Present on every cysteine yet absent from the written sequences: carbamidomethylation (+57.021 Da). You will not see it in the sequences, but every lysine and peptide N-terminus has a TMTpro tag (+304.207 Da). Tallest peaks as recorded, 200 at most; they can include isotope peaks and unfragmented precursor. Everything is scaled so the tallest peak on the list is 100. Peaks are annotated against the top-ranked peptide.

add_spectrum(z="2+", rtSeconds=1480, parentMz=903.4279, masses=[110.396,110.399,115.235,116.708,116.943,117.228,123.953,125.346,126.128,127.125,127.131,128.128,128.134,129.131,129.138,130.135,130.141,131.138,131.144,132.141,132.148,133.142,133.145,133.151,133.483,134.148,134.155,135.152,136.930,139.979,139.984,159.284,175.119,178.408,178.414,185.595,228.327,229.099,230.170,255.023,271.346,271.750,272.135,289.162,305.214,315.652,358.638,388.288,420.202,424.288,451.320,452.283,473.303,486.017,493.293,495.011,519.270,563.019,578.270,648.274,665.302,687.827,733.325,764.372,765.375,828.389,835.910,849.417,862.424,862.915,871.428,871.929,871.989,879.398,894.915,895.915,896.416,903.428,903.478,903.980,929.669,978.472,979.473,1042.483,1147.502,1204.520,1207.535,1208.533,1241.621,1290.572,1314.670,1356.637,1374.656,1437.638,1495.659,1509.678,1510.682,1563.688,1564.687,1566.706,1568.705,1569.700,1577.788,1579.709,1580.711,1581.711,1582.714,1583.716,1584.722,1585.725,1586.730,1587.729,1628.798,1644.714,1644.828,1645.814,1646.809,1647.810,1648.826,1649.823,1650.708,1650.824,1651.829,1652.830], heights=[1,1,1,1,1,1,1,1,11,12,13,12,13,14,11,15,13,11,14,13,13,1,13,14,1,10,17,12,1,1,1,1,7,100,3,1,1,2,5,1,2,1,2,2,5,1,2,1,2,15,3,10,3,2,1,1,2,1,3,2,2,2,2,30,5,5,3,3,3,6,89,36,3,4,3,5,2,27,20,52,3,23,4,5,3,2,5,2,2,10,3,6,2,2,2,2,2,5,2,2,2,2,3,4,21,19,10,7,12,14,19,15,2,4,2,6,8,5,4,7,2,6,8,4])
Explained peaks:
175.119 y1
289.162 y2
420.202 y3
578.270 y5
665.302 y6
764.372 y7
879.398 y8
978.472 y9
1207.535 y11
452.283 b1
828.389 b4
1042.483 b6
272.135 y2-NH3
648.274 y6-NH3
1290.572 y12-CH4SO
424.288 a1
871.428 precursor-CH4SO(2+)
894.915 precursor-NH3(2+)
903.428 precursor(2+)
305.214 intact tag
126.128 tag reporter
127.125 tag reporter
127.131 tag reporter
128.128 tag reporter
128.134 tag reporter
129.131 tag reporter
129.138 tag reporter
130.135 tag reporter
130.141 tag reporter
131.138 tag reporter
131.144 tag reporter
132.141 tag reporter
132.148 tag reporter
133.142 tag reporter
133.145 tag reporter
133.151 tag reporter
134.148 tag reporter
134.155 tag reporter
135.152 tag reporter
765.375 y7+i
871.929 precursor-CH4SO(2+)+i
979.473 y9+i
1208.533 y11+i
Best match: FM[Oxidation]NDVDVSGTMNR
Conf.: secure, 99%
Molecular formula: C68[13C]7H121N19[15N]2O26S2 | Precursor mass error: +0.2 ppm | Cleavages seen: 10 of 12 | Source protein: Heat shock 70 kDa protein 4 (HSPA4, P34932) | Position in protein: 291-303 | Precursor neutral mass: 1804.841 Da | Specificity: one end was not made by the enzyme

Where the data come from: The specimen is from Homo sapiens. Proteins were subjected to digestion with trypsin. Instrument used: Orbitrap Fusion Lumos. Fragmentation used: HCD.